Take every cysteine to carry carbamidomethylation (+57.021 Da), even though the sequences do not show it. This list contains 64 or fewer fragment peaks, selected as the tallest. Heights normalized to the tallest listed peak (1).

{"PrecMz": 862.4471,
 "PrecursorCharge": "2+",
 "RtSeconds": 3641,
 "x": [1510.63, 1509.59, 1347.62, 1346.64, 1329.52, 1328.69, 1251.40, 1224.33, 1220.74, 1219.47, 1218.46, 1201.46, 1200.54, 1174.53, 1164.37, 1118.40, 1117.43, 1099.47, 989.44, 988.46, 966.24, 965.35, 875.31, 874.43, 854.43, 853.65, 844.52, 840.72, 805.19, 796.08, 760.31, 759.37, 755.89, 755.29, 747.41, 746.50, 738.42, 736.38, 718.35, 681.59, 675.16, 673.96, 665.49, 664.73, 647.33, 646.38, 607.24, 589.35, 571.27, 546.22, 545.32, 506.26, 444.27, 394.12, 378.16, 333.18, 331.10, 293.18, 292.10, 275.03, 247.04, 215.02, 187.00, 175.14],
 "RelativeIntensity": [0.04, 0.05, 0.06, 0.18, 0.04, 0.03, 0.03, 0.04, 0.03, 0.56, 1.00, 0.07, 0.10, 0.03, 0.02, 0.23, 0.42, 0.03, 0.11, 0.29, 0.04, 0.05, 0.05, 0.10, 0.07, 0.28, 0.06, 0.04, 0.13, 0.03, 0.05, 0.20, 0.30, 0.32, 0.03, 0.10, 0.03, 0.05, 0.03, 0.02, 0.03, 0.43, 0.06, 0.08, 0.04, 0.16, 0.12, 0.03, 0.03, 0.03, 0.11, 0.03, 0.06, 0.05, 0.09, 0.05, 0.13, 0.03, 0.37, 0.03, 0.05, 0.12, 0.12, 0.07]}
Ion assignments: 175.14 [y1 +R], 331.10 [y3 +GV], 444.27 [y4 +L], 545.32 [y5 +T], 646.38 [y6 +T], 759.37 [y7 +I], 874.43 [y8 +D], 988.46 [y9 +N], 1117.43 [y10 +E], 1218.46 [y11 +T], 1346.64 [y12 +K], 673.96 [y12²⁺], 1509.59 [y13 +Y], 755.29 [y13²⁺], 805.19 [y14²⁺ +V], 215.02 [b2 +DV], 378.16 [b3 +Y], 506.26 [b4 +K], 607.24 [b5 +T], 736.38 [b6 +E], 965.35 [b8 +ND], 1099.47 [y10-H2O], 1200.54 [y11-H2O], 1328.69 [y12-H2O], 746.50 [y13-H2O²⁺], 589.35 [b5-H2O], 718.35 [b6-H2O], 187.00 [a2], 853.65 [precursor-H2O²⁺], 546.22 [y5 iso1], 647.33 [y6 iso1], 760.31 [y7 iso1], 875.31 [y8 iso1], 966.24 [b8 iso1], 989.44 [y9 iso1], 1118.40 [y10 iso1], 1219.47 [y11 iso1], 1347.62 [y12 iso1], 1510.63 [y13 iso1]
Candidates:
1) DVYKTENDITTLGVR (firm)
Mods: none; Share of listed intensity explained: 79%; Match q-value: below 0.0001; Measured neutral mass: 1722.880 Da; Residues the ladder does not order: G13-V14

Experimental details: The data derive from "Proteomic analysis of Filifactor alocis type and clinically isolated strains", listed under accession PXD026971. The material is from Filifactor alocis. Experimental condition: material: cells; medium: fastidious anaerobe agar; time: 3 days; extract: tryptic digest (PreOmics iST). The digestion used trypsin. Instrument and fragmentation method: Orbitrap Fusion, HCD. Fragment tolerance: 0.5 m/z.